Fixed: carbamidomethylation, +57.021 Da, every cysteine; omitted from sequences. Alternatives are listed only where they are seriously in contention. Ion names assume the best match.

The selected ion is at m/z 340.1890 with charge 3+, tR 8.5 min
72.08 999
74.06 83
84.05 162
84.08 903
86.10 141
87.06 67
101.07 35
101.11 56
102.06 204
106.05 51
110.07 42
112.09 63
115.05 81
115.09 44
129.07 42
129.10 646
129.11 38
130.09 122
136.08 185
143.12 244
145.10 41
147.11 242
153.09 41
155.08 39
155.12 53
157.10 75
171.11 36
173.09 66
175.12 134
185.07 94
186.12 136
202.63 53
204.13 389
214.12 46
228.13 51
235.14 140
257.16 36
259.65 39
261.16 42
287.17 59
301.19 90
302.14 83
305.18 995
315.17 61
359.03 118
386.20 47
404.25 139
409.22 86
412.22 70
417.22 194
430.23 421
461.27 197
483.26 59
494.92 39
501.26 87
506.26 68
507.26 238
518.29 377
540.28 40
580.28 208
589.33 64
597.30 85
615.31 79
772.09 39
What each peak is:
mz,ion
72.08,imm V
74.06,y1^2+
84.05,imm E-H2O
84.08,imm K-NH3
87.06,internal GG-CO
101.07,internal AG-CO
101.11,a1
102.06,imm E
115.05,internal GG
129.07,internal AG
129.10,y1-H2O
130.09,y1-NH3
145.10,internal TA-CO
147.11,y1
153.09,y3^2+
155.08,internal TA-H2O
157.10,internal GV
173.09,internal TA
186.12,y2-H2O
202.63,y4^2+
204.13,y2
214.12,internal GGV
259.65,y6^2+
287.17,y3-H2O
301.19,b3
302.14,internal TAE
305.18,y3
315.17,internal GGVT
386.20,y9-H2O^2+
404.25,y4
412.22,b4-H2O
430.23,b4
461.27,y5
483.26,b5-H2O
501.26,b5
518.29,y6
540.28,b6-H2O
589.33,y7
597.30,b7-H2O
615.31,b7
Match: KTAEAGGVTGK
P(correct): 99%
Also possible: none close
Bonds covered: 8 of 10 | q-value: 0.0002 | Precursor neutral mass: 1017.545 Da | Order taken from the database: K1-A3

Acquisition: Tagged SARS-CoV-2 proteins expressed in human cells, affinity purified with interacting host proteins, digested and analysed by LC-MS/MS on a Q Exactive Plus; results processed with MaxQuant. For digestion, trypsin was used. Instrument = Q Exactive Plus.